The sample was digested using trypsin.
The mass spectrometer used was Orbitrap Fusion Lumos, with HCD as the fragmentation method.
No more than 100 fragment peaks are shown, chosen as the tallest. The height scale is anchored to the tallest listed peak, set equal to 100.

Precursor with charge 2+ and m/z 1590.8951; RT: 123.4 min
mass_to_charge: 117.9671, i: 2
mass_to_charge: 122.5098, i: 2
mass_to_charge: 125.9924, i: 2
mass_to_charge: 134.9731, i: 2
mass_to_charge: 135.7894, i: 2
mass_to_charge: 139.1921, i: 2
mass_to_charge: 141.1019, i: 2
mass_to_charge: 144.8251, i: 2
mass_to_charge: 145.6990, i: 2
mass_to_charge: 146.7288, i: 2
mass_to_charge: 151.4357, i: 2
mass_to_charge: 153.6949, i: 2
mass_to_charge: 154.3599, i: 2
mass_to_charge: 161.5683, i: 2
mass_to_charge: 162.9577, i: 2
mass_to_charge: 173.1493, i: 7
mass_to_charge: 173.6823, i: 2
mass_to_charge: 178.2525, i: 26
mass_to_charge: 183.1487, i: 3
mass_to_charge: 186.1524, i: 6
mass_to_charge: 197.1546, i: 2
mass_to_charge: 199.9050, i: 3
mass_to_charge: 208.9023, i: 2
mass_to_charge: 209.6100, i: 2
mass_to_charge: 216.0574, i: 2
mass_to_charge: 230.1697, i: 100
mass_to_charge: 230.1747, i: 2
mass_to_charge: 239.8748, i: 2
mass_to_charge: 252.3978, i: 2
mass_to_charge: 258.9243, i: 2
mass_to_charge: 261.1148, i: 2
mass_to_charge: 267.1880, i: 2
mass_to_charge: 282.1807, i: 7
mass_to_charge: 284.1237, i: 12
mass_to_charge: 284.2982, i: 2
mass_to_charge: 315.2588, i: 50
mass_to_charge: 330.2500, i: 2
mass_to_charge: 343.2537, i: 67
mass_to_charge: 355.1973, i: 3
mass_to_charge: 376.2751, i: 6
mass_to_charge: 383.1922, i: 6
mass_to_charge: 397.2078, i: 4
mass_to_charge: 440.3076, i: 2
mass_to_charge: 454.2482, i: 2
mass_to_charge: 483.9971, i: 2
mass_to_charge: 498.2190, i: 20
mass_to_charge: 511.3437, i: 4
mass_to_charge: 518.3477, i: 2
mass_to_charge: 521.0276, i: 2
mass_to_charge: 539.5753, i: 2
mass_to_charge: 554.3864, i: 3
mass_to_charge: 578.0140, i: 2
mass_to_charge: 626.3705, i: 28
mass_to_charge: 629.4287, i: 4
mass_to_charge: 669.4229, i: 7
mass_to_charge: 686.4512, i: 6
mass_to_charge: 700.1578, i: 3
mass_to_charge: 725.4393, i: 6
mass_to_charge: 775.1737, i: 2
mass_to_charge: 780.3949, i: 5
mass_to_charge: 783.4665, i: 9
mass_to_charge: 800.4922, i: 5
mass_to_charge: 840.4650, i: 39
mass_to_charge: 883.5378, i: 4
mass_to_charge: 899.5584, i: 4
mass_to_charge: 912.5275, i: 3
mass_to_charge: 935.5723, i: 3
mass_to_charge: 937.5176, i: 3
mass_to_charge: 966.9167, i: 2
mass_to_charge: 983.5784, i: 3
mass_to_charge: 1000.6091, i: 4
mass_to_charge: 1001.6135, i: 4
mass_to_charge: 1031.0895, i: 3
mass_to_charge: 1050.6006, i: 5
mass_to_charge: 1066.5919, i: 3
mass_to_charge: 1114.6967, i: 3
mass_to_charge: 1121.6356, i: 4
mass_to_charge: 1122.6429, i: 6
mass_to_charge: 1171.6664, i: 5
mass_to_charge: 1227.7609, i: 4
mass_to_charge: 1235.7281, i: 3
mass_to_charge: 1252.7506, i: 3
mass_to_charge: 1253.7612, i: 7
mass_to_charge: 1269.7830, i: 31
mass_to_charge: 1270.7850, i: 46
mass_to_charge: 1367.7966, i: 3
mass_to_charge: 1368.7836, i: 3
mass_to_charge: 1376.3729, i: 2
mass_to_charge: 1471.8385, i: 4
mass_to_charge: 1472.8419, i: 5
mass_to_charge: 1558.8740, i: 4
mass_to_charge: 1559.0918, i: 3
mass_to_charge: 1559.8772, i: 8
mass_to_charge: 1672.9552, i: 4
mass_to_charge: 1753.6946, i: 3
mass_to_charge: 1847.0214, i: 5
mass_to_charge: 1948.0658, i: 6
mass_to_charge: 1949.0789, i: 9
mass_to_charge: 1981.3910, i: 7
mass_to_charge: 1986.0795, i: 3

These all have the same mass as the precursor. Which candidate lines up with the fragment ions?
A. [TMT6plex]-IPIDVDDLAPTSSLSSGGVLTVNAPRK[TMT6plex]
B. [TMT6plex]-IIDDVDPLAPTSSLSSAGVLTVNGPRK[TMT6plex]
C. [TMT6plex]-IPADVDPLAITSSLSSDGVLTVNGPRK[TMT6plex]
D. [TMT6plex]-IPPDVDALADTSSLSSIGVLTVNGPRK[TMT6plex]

Option C: [TMT6plex]-IPADVDPLAITSSLSSDGVLTVNGPRK[TMT6plex].

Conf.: firm
Labelled peaks: tag ion 230.1697, internal PLA 282.1807, internal PAD 284.1237, a1 315.2588, b1 343.2537, y1 376.2751, internal PADV 383.1922, internal DPLA 397.2078, b2 440.3076, internal PADVD 498.2190, b3 511.3437, b4 626.3705, y3 629.4287, y4-NH3 669.4229, y4 686.4512, b5 725.4393, y5-NH3 783.4665, y5 800.4922, b6 840.4650, y6 899.5584, b7 937.5176, y7-NH3 983.5784, y7 1000.6091, y7 isotope 1001.6135, b8 1050.6006, b9 1121.6356, y20++ 1122.6429, y10-NH3 1252.7506, y10 1269.7830, y10 isotope 1270.7850, y12 1471.8385, y12 isotope 1472.8419, y13 1558.8740